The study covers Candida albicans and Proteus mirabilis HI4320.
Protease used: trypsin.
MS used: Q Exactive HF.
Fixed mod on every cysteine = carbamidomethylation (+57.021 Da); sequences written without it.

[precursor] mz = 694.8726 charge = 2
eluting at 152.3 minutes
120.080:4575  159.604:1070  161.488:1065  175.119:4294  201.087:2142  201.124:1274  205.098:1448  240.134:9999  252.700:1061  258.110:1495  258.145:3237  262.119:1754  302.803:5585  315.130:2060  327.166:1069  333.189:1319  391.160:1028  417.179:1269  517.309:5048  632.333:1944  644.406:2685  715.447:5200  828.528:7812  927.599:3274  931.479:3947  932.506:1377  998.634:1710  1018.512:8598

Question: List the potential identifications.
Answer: GSLISGLEN(+0.98)ALTGR
P(correct): 0.99

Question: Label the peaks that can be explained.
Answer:
  240.134 b3-18
  1018.512 y10
  517.309 y5
  175.119 y1
  931.479 y9
  258.145 b3
  632.333 y6
  333.189 y3
  201.124 int(SL)

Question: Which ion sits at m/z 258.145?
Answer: The peak at m/z 258.145 comes from b3, that is, the first 3 residues (GSL), charge 1+.

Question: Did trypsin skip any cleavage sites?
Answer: None.